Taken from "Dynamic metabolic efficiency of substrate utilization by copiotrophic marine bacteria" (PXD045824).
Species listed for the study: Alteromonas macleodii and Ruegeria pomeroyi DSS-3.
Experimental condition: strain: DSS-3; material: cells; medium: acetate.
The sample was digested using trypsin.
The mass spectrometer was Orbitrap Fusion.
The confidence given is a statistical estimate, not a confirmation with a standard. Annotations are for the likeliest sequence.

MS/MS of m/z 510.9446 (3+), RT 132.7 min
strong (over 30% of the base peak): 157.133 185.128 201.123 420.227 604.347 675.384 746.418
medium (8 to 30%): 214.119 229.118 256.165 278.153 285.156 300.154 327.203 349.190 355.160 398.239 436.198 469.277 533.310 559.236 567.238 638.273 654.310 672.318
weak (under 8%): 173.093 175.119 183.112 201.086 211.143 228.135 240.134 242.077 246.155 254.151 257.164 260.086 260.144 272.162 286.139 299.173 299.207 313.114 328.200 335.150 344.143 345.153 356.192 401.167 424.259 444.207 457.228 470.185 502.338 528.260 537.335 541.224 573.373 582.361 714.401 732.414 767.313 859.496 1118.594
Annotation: 278.153 (y2 +MK), 349.190 (y3 +A), 420.227 (y4 +A), 533.310 (y5 +I), 604.347 (y6 +A), 675.384 (y7 +A), 746.418 (y8 +A), 859.496 (y9 +L), 1118.594 (y12 +DGS), 185.128 (b2 +AI), 300.154 (b3 +D), 528.260 (b5 +LD), 672.318 (b7 +GS), 260.144 (y2-H2O), 654.310 (b7-H2O), 157.133 (a2), 272.162 (a3), 183.112 (int. SL-H2O), 201.123 (int. SL), 214.119 (int. AAA), 229.118 (int. ID), 242.077 (int. DGS-H2O), 256.165 (int. LAA), 260.086 (int. DGS), 286.139 (int. LDG), 327.203 (int. LAAA), 344.143 (int. DLD), 401.167 (int. DLDG), 457.228 (int. IDLD)
Call: AIDLDGSLAAAIAAMK, 99%
Molecular formula: C66H115N17O22S; Calculated mass: 1529.8123 Da; Bonds covered: 12 of 15; Source protein: Nicotinamidase (pncA, Q5LWN6); Position in protein: 174-189; Measured neutral mass: 1529.812 Da; Residues the ladder does not order: A1-I2, G6-S7, M15-K16